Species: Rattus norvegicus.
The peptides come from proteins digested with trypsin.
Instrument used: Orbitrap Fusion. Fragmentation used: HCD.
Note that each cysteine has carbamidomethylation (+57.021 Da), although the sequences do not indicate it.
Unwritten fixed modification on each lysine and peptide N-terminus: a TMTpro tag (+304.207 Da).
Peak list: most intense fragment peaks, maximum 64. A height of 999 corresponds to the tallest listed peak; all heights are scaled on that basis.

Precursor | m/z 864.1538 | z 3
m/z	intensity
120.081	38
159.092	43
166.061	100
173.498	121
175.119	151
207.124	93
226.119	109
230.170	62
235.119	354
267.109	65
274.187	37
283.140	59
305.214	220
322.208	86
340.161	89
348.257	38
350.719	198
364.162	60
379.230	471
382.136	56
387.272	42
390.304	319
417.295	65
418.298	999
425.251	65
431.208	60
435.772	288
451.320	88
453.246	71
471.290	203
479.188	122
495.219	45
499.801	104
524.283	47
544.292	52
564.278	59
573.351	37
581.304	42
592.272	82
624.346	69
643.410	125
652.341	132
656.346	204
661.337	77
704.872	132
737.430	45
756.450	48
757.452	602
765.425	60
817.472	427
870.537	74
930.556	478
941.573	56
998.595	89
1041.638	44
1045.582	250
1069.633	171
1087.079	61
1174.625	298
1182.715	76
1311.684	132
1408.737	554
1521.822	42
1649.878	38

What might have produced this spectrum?
IPQGGLAGALPHEDLPFWLVR
ID confidence: high

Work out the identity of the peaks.
ion	m/z
b1	418.30
b5	757.45
y11	1408.74
y7	930.56
y6	817.47
PH internal	235.12
a1	390.30
y9	1174.63
y8	1045.58
intact tag	305.21
y10++	656.35
b9	1069.63
y1	175.12
y11++	704.87
y10	1311.68
b3	643.41
PHED internal	479.19
PQ internal	226.12
PH-CO internal	207.12
PQGG internal	340.16
b8	998.60
PHEDL internal	592.27
b10	1182.72
b6	870.54
PQGGL internal	453.25
HE internal	267.11
y20++	1087.08
PFW internal	431.21
PHE internal	364.16
PQG internal	283.14
HED internal	382.14
b7	941.57
LPFW internal	544.29
PQGGLA internal	524.28
HEDL internal	495.22
a9	1041.64
imm(W)	159.09
y12	1521.82
y3	387.27
imm(F)	120.08
y14	1649.88
y4	573.35
y2	274.19

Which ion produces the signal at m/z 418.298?
The peak at m/z 418.298 belongs to b1, i.e. the first residue (I), charge 1+.

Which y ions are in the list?
y1, y2, y3, y4, y6, y7, y8, y9, y10, y11, y12, y14 and y20.

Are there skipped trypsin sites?
None present.

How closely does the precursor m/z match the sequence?
Error +0.1 ppm vs. calculated m/z 864.1537.